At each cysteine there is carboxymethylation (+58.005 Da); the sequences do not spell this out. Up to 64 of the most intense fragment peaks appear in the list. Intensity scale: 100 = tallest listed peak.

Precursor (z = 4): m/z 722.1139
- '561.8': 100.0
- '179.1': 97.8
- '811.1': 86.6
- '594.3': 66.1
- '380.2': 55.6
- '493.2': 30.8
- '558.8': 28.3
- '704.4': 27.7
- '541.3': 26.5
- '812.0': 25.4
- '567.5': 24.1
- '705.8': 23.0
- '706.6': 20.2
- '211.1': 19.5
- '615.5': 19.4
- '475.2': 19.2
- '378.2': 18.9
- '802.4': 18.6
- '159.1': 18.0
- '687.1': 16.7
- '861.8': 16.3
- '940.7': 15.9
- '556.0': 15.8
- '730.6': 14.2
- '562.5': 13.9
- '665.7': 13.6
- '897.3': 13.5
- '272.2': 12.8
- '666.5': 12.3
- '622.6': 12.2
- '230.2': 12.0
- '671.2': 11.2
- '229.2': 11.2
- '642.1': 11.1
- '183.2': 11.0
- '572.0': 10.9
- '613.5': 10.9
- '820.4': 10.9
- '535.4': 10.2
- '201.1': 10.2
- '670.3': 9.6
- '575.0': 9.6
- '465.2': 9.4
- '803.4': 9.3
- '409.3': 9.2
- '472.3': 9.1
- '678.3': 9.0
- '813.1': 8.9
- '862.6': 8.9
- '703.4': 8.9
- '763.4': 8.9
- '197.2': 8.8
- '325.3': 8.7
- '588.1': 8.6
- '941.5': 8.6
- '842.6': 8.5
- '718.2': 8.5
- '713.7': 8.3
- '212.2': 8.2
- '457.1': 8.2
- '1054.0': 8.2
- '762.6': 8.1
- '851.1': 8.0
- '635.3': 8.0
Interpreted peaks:
mz,ion
272.2,y2 +PR
409.3,y3 +H
613.5,y11++
705.8,y13++ +AN
762.6,y14++ +I
811.1,y15++ +P
861.8,y16++ +T
897.3,y17++ +A
940.7,y18++ +S
325.3,b4
472.3,b5 +F
635.3,b6 +Y
763.4,b7 +Q
820.4,b8 +G
541.3,y9++ or y15+++
159.1,W immonium
Plausible peptides:
1. PAGVFYQGWSATPIANGSLGHDIHHPR	99%
Molecular formula: C131H189N39O36 | Monoisotopic mass: 2884.4157 Da | Mass error: +3.7 ppm | Share of listed intensity explained: 24% | Bonds covered: 14 of 26 | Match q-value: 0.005 | Residues the ladder does not order: P1-V4, A15-N16, G17-H24, P26-R27

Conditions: The proteins were cleaved with trypsin. Instrument = Orbitrap Fusion Lumos; fragmentation = HCD. Fragment masses are of low resolution, good to about 0.5 m/z.